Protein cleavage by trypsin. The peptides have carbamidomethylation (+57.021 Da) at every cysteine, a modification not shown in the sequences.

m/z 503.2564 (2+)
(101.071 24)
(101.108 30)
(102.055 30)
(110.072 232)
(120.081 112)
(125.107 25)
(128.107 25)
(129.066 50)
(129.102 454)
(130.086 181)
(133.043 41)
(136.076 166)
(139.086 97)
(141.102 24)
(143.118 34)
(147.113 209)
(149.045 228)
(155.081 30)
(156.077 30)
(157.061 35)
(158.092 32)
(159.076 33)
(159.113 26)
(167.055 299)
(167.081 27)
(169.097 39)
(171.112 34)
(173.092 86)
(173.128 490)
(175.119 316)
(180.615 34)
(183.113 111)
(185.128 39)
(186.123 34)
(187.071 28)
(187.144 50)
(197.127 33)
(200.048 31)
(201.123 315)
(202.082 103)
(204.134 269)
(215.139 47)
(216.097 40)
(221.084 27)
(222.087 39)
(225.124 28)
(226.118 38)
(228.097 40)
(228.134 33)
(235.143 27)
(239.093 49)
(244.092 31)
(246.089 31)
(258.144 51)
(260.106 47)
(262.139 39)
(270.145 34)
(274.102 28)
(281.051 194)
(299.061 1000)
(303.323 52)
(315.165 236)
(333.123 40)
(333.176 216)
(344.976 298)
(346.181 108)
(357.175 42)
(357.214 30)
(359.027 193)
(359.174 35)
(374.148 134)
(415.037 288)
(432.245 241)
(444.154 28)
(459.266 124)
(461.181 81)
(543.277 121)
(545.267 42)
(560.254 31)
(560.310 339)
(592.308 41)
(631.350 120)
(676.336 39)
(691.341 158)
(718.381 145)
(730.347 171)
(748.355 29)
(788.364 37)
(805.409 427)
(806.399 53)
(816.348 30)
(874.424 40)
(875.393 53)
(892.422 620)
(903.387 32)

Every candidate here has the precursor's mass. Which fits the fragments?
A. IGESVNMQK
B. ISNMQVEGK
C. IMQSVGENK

(B)

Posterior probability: 99%
Peak labels: 892.42 (y8) | 173.13 (a2) | 129.10 (y1-H2O) | 560.31 (y5) | 201.12 (b2) | 204.13 (y2) | 432.25 (y4) | 315.17 (b3) | 333.18 (y3) | 147.11 (y1) | 130.09 (y1-NH3) | 691.34 (y6) | 374.15 (int. NMQ) | 543.28 (y5-NH3) | 183.11 (b2-H2O) | 346.18 (y6^2) | 461.18 (int. SNMQ) | 875.39 (y8-NH3) | 357.18 (int. QVE) | 333.12 (int. SNM) | 788.36 (y7-NH3) | 359.17 (int. MQV) | 186.12 (y2-H2O) | 102.06 (imm. E) | 101.11 (imm. K) | 101.07 (imm. Q)